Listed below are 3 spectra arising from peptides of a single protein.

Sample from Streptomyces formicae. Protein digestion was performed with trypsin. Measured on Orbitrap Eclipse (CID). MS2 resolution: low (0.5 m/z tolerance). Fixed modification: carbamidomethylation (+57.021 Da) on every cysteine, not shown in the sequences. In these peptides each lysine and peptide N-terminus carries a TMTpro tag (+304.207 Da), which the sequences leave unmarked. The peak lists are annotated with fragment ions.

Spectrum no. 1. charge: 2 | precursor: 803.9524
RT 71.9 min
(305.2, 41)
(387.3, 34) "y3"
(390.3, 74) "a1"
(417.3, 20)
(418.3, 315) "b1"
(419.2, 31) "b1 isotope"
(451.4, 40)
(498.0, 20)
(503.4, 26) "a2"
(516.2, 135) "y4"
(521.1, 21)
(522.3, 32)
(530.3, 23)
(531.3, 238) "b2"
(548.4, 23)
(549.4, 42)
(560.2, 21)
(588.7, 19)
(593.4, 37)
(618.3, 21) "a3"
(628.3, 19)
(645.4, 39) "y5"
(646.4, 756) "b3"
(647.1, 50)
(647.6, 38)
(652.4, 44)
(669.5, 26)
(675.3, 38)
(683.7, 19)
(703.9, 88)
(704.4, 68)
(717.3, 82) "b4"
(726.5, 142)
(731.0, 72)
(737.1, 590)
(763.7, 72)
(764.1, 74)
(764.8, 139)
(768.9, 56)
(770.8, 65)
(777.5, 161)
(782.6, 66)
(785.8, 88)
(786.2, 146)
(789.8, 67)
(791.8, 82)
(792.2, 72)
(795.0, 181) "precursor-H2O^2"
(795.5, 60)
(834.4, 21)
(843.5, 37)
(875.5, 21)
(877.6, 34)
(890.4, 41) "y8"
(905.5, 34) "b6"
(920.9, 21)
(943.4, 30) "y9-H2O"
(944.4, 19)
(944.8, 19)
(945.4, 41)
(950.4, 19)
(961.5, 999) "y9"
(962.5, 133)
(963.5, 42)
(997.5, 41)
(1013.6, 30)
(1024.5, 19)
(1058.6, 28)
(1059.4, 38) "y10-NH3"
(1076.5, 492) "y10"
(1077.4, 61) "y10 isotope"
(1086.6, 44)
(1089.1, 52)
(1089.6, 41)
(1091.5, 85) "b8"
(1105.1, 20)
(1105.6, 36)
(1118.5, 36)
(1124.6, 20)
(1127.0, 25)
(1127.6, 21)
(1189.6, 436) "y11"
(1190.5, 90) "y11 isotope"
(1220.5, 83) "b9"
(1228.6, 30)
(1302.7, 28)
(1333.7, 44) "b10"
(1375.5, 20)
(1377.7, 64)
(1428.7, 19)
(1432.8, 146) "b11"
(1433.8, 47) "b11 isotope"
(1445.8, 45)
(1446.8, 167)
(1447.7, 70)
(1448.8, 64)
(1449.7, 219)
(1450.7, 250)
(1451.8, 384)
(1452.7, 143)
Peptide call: LIDASTGEELVR
Conf.: 99%

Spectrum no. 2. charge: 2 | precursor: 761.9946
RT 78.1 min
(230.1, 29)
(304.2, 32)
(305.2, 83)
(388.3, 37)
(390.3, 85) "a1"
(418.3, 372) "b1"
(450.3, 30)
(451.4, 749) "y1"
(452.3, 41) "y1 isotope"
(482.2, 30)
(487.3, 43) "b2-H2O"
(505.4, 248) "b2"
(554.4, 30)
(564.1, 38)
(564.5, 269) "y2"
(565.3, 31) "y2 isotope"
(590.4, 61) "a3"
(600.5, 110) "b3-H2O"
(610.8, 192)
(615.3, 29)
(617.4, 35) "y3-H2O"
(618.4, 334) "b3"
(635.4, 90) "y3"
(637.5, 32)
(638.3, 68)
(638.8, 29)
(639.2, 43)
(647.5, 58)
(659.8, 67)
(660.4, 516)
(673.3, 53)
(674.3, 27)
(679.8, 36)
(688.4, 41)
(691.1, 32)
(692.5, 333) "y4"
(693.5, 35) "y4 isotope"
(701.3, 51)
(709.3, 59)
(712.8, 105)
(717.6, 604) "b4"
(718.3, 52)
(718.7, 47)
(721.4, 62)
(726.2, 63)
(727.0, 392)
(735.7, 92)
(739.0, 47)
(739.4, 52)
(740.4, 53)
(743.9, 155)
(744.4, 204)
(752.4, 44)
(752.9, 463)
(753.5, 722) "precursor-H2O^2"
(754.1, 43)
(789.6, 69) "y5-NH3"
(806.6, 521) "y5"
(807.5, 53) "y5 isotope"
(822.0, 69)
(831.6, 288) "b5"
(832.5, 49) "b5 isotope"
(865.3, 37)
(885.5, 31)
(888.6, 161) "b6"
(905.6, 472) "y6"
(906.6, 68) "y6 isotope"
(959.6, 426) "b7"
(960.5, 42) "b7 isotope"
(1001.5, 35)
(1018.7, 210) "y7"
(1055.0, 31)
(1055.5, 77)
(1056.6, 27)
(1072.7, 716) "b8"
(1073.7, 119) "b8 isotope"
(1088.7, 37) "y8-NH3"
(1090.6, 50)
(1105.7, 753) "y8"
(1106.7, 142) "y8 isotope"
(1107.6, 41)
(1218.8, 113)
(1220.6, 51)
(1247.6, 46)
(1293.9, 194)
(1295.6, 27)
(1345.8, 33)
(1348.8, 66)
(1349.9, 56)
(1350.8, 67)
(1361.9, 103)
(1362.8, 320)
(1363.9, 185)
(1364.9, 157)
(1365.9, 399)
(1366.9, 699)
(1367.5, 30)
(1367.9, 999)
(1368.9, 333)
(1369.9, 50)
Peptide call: LSIVNGAIK
Conf.: 99%

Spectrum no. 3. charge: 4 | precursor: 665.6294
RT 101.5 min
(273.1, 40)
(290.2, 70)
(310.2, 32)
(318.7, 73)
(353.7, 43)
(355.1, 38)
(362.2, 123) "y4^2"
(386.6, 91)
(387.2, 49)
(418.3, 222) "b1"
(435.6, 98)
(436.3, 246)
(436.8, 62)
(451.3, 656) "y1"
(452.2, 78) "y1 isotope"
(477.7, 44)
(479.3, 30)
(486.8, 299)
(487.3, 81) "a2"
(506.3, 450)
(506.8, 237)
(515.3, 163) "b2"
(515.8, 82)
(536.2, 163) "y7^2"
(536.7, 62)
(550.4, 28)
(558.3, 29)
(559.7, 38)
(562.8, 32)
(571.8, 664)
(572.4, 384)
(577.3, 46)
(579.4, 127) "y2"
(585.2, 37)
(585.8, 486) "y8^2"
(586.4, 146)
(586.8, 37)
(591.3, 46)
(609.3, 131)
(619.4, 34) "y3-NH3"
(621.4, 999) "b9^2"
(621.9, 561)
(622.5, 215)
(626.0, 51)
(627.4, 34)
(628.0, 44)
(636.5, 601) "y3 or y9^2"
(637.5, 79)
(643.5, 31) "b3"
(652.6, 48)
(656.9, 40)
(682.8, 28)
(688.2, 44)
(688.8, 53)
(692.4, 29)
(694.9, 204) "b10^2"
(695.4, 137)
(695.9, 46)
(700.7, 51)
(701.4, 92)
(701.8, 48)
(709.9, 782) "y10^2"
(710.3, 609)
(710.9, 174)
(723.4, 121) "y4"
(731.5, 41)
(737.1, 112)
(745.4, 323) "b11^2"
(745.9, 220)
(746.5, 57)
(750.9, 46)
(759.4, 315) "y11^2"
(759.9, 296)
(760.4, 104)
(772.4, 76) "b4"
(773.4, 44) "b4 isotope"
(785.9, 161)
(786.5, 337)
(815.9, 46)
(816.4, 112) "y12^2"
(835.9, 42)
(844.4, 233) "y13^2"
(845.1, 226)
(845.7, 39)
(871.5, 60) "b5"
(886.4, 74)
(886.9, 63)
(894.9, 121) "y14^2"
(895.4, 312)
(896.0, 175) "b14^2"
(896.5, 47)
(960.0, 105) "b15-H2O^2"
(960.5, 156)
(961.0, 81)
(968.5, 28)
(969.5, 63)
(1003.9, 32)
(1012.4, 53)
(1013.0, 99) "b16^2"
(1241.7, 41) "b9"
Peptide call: IPQEVTGLVFTVNSFSGQK
Conf.: 99%

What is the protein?
Tellurium resistance protein TerD (KY5_1814, A0A291Q5E9).

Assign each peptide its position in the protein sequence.
LSIVNGAIK (293-301), IPQEVTGLVFTVNSFSGQK (325-343), LIDASTGEELVR (354-365).

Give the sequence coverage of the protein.
The covered part amounts to 40 of 415 residues (10%).